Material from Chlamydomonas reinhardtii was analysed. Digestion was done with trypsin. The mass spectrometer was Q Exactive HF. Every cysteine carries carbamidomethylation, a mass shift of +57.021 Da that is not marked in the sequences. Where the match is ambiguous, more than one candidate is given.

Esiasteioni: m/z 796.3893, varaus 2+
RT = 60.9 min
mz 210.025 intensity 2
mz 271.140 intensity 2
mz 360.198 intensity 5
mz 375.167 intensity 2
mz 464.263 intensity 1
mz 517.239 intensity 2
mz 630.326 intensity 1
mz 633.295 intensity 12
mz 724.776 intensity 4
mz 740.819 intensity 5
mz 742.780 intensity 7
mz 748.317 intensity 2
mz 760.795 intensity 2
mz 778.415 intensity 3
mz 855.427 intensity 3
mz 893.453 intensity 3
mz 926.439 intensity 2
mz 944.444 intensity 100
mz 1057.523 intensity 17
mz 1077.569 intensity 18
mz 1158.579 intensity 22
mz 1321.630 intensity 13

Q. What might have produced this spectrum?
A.
1) AAQYTLPVDSADANR: confident, 99%

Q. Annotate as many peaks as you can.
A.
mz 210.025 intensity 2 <?>
mz 271.140 intensity 2 <b3>
mz 360.198 intensity 5 <y3>
mz 375.167 intensity 2 <?>
mz 464.263 intensity 1 <?>
mz 517.239 intensity 2 <b5-H2O>
mz 630.326 intensity 1 <b6-H2O>
mz 633.295 intensity 12 <y6>
mz 724.776 intensity 4 <?>
mz 740.819 intensity 5 <?>
mz 742.780 intensity 7 <?>
mz 748.317 intensity 2 <y7>
mz 760.795 intensity 2 <?>
mz 778.415 intensity 3 <?>
mz 855.427 intensity 3 <?>
mz 893.453 intensity 3 <?>
mz 926.439 intensity 2 <y9-H2O>
mz 944.444 intensity 100 <y9>
mz 1057.523 intensity 17 <y10>
mz 1077.569 intensity 18 <?>
mz 1158.579 intensity 22 <y11>
mz 1321.630 intensity 13 <y12>

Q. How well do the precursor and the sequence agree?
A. Compared with the calculated m/z (796.3892), the error amounts to +0.2 ppm.

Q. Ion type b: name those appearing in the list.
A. b3.

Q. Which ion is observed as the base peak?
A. m/z 944.444 is identified as y9, representing the last 9 residues (PVDSADANR), charge 1+.

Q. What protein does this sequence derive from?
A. Transmembrane protein 115 (CHLRE_17g706850v5, A8IRB6), residues 251 to 265.